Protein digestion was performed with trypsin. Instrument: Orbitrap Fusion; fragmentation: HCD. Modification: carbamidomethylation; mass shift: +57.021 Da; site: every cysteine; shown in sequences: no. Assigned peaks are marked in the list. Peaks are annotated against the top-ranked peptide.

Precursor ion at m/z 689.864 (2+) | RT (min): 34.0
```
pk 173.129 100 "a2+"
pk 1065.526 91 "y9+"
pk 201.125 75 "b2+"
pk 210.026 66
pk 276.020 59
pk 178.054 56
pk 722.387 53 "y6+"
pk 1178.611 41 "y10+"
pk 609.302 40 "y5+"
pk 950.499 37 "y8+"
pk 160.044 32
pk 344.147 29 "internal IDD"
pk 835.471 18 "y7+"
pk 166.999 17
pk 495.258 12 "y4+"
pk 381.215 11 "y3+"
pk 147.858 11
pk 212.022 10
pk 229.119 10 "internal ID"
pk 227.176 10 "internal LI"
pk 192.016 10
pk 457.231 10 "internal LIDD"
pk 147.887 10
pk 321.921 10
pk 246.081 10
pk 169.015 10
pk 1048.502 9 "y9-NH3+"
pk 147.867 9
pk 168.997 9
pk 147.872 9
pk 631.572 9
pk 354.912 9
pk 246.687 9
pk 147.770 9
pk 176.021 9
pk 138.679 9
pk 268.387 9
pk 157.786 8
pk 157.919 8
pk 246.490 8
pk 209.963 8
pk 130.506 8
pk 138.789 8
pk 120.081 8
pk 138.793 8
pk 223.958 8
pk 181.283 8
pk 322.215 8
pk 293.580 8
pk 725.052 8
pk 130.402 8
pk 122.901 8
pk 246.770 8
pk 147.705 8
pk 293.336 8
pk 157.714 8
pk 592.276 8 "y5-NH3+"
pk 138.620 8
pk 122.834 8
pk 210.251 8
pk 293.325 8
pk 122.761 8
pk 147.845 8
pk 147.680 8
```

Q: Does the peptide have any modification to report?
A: Modifications to report: none.

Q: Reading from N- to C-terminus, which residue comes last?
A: Residue: lysine (K).

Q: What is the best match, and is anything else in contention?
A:
#1 SLIDDIINNYAK [near certain, 99%]

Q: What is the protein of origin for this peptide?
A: Similar to catabolite gene activator (CAMP receptor protein, cAMP-regulatory protein) (crp, Q1PVG3, Kuenenia stuttgartiensis), residues 152 to 163.

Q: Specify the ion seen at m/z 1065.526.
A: Ion y9+ is the peak at m/z 1065.526: the last 9 residues (DDIINNYAK), charge 1+.

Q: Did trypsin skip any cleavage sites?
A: None were missed.